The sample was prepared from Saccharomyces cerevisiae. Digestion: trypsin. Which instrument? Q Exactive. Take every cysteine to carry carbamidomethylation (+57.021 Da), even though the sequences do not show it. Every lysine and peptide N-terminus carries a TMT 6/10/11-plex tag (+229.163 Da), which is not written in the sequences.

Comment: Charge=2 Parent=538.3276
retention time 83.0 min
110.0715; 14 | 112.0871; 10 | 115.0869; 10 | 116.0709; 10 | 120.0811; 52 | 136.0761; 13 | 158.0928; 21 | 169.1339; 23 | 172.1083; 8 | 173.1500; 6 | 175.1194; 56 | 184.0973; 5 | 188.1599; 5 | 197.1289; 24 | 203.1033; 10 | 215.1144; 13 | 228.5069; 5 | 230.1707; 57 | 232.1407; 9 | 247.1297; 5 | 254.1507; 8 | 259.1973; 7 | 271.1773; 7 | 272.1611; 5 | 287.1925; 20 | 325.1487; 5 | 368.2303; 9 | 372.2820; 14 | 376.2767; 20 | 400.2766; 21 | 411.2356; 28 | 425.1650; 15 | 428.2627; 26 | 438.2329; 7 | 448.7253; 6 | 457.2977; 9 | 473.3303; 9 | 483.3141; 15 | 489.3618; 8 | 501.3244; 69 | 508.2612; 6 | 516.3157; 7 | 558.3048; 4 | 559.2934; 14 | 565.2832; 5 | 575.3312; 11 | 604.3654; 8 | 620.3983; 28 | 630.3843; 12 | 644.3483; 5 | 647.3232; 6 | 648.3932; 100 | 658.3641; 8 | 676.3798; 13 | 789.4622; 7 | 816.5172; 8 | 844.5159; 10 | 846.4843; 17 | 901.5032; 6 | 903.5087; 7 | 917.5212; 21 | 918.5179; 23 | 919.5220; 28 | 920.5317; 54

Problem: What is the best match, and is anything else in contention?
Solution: GLTFPVGR, probability 0.99

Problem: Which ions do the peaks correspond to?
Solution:
  175.1194 y1+
  232.1407 y2+
  428.2627 y4+
  575.3312 y5+
  676.3798 y6+
  789.4622 y7+
  287.1925 b1+
  400.2766 b2+
  501.3244 b3+
  648.3932 b4+
  844.5159 b6+
  158.0928 y1-NH3+
  215.1144 y2-NH3+
  411.2356 y4-NH3+
  558.3048 y5-NH3+
  658.3641 y6-H2O+
  483.3141 b3-H2O+
  630.3843 b4-H2O+
  259.1973 a1+
  372.2820 a2+
  473.3303 a3+
  620.3983 a4+
  816.5172 a6+
  169.1339 int. PV-CO
  197.1289 int. PV
  254.1507 int. PVG
  112.0871 immonium R-NH3
  120.0811 immonium F
  230.1707 tag ion

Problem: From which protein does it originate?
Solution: Histone H2A.1 (HTA1, P04911), residues 24 to 31; number of other genes with the same peptide: 1.